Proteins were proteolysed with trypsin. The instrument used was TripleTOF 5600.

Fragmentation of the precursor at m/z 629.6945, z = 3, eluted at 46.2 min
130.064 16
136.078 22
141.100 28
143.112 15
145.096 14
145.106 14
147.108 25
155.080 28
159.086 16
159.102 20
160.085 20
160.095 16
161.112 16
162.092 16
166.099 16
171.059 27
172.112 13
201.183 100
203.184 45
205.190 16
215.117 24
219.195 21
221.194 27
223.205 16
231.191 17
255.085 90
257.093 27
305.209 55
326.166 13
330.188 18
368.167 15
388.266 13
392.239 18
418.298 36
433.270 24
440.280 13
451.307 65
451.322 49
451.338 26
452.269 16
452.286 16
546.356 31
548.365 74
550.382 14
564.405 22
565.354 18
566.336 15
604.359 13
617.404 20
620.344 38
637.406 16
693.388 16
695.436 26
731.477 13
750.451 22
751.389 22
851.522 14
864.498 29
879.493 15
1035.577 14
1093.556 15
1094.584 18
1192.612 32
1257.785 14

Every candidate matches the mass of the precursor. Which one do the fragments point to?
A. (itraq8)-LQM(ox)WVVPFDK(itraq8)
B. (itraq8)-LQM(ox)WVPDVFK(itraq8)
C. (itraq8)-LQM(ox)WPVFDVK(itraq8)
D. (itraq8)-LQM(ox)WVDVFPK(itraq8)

D fits best.

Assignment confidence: 0.99
What each peak is: 305.209 [whole tag]; 418.298 [b1]; 451.322 [y1]; 546.356 [b2]; 548.365 [y2]; 693.388 [b3]; 695.436 [y3]; 1093.556 [b6]; 1192.612 [b7]